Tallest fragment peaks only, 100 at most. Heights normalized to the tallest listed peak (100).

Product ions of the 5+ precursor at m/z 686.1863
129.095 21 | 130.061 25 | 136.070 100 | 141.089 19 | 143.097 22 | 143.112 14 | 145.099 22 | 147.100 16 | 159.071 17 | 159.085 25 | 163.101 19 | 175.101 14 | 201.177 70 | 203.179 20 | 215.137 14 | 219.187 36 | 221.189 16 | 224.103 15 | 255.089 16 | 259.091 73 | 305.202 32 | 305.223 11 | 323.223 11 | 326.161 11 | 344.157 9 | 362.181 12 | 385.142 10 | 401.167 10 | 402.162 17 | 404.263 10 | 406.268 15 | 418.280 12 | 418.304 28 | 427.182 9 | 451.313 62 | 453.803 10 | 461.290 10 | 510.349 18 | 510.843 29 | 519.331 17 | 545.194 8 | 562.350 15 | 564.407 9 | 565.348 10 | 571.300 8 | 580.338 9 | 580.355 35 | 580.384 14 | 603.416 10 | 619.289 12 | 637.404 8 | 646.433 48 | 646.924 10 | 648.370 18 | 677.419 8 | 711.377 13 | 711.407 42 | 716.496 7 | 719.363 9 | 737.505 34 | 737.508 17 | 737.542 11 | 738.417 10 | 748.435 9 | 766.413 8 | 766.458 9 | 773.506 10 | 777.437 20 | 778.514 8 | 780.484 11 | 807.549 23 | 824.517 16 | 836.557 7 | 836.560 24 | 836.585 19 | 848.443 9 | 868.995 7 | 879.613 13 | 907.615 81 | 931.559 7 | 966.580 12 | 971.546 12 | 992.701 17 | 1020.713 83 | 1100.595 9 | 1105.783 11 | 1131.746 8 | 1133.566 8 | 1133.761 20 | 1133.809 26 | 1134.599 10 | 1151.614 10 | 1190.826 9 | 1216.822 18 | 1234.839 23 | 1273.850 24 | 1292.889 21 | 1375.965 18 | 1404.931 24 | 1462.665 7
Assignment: (itraq8)-K(itraq8)VALITGITGQDGSYLTEFLMEK(itraq8)
Match probability: 99%
Molecular formula: C134[13C]21H256N35[15N]3O45S
Calculated monoisotopic mass: 3425.9248 Da
Precursor mass error: -8.7 ppm
Backbone bonds with an ion: 13 of 22
Neutral mass: 3425.895 Da
Stretches of unproven order: T9-T17, F19-L20
Marked peaks:
* 402.162 = TGQD internal
* 451.313 = y1
* 562.350 = y2-H2O
* 580.355 = y2
* 646.433 = b7 2+
* 711.407 = y3
* 737.508 = b1
* 773.506 = b10-NH3 2+
* 836.585 = b2
* 879.613 = a3
* 907.615 = b3
* 966.580 = b14-H2O 2+
* 971.546 = y5
* 992.701 = a4
* 1020.713 = b4
* 1100.595 = y6
* 1105.783 = a5
* 1133.809 = b5
* 1216.822 = b6-H2O
* 1234.839 = b6
* 1273.850 = b7-H2O
* 1404.931 = b8

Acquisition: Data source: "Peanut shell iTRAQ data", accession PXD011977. Organism: Arachis hypogaea. Conditions of this sample: run type: fraction series; material: shell; extract: high-pH reversed-phase peptide fraction; itraq channels: mixed treatment conditions. The proteins underwent trypsin digestion. These spectra were measured on TripleTOF 5600.